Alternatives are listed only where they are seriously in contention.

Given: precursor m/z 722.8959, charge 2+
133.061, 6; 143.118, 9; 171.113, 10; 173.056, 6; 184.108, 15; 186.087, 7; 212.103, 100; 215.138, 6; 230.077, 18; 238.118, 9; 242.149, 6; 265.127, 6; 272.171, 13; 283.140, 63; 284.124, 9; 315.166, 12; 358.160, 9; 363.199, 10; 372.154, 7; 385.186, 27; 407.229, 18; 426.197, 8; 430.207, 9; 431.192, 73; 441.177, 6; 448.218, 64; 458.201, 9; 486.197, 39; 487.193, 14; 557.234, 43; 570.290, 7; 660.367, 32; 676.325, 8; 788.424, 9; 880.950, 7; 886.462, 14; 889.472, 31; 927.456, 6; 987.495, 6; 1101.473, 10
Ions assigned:
363.199	y3 +STR
660.367	y6 +PSL
788.424	y7 +Q
889.472	y8 +T
171.113	b2 +LG
242.149	b3 +A
426.197	b5-NH3
143.118	a2
Call: LGASNITQPSLSTR
Estimated confidence: probable, 90%
Runners-up: none found
PTMs: none
Precursor error: +6.3 ppm
Share of listed intensity explained: 15%
Observed mass: 1443.777 Da

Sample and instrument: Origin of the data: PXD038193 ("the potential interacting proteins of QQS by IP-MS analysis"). The biological source of the sample is Arabidopsis thaliana. Sample conditions: material: anthers; time: flower stage 12-15; genotype: QQS overexpression (35S:QQS-Flag); extract: anti-FLAG immunoprecipitation. Digestion: trypsin. Acquisition: HCD on LTQ.